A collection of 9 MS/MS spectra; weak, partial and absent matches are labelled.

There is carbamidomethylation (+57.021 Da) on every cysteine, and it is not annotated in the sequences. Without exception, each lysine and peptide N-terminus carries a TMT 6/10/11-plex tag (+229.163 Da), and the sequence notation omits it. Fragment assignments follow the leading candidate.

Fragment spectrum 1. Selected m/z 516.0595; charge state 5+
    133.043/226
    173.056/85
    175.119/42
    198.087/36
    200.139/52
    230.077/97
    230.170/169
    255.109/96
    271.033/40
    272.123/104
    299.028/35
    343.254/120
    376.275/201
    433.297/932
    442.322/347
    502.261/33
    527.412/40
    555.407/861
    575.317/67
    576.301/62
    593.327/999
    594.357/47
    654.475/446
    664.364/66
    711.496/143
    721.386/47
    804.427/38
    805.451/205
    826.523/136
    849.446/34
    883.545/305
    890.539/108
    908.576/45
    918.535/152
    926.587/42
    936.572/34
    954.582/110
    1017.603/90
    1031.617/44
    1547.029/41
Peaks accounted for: no ion series assigned
Matches: no peptide assigned

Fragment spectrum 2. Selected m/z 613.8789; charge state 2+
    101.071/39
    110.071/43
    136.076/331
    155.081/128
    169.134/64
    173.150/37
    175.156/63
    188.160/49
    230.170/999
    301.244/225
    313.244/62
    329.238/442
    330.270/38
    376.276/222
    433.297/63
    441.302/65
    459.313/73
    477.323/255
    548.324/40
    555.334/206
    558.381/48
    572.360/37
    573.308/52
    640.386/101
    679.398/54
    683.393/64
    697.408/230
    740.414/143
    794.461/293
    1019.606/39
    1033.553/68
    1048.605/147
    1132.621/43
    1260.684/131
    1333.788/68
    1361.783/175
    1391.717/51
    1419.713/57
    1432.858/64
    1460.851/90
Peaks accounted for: no ion series assigned
Matches: no peptide assigned

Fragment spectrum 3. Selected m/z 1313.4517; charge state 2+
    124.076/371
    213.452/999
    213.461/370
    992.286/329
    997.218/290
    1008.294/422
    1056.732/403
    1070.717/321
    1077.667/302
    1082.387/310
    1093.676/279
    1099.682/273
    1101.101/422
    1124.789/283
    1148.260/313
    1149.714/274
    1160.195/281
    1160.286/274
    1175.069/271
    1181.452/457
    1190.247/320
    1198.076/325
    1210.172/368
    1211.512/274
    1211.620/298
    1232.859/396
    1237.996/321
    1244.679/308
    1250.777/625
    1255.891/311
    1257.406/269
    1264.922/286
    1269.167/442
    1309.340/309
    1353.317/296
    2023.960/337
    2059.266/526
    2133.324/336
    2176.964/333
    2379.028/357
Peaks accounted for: no ion series assigned
Matches: no confident match

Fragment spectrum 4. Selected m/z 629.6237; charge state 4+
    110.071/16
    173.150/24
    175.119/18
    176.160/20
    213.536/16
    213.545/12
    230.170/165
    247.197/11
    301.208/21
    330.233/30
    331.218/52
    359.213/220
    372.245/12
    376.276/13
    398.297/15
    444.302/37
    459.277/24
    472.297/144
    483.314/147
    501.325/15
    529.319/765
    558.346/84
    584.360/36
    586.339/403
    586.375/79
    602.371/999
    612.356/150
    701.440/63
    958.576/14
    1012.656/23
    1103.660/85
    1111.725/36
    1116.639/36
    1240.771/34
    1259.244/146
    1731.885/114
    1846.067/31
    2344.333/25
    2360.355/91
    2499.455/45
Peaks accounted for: no ion series assigned
Matches: none found

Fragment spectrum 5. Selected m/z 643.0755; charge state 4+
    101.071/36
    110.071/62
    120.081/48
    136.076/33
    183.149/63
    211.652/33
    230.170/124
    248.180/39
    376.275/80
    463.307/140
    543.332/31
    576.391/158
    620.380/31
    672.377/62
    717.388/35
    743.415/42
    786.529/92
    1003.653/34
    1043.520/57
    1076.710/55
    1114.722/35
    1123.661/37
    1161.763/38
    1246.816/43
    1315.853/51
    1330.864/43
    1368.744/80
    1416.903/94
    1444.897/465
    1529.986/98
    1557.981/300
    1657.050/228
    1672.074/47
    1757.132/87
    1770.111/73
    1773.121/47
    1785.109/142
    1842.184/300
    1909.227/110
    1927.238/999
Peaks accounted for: no ion series assigned
Matches: unidentified

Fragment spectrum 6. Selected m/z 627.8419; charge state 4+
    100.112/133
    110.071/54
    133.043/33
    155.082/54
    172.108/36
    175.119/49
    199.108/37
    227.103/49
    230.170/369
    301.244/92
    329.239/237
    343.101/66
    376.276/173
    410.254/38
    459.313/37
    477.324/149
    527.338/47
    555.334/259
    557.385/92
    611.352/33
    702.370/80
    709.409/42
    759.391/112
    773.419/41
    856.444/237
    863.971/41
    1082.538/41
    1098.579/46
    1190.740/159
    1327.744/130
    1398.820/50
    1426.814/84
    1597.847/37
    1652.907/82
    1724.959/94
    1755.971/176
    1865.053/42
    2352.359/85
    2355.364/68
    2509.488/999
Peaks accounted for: no ion series assigned
Matches: unknown

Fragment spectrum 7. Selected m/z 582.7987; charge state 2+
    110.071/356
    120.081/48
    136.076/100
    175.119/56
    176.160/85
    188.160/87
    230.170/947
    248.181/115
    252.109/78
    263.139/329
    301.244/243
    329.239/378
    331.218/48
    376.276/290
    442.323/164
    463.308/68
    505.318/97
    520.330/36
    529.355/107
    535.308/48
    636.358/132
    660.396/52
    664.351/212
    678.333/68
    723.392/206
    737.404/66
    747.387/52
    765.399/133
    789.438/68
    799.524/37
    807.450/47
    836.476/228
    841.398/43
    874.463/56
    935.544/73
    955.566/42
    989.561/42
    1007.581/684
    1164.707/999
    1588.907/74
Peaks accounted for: no ion series assigned
Matches: no confident match

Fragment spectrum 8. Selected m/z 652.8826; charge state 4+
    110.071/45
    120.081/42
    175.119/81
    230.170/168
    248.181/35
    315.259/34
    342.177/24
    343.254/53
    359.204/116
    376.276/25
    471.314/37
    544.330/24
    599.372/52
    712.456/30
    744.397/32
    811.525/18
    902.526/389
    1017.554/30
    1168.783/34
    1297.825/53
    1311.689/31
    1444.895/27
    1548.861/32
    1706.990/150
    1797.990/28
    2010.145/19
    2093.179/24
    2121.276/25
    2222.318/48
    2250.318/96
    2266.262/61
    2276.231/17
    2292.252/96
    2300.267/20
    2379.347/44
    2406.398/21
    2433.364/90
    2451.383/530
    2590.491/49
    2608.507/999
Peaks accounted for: no ion series assigned
Matches: no confident match

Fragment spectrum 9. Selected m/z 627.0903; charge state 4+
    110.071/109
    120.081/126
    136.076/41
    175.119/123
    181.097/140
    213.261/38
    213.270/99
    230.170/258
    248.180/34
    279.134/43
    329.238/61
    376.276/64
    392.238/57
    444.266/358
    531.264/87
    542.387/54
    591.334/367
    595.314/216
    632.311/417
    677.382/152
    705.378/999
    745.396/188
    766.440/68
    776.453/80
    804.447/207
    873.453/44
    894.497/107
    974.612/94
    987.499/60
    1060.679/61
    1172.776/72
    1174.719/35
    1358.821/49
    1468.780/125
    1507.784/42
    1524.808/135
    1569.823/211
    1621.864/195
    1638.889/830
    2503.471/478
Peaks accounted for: no ion series assigned
Matches: no confident match

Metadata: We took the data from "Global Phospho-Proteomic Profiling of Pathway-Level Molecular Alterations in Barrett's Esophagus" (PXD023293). Source organism: Homo sapiens. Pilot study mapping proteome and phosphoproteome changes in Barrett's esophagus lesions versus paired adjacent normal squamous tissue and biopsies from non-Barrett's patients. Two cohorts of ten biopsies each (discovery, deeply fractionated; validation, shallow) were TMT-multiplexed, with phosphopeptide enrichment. Digested with trypsin. Instrument | Q Exactive HF-X. The peak lists were processed by MaxQuant, which moves fragments of known charge to their 1+ m/z.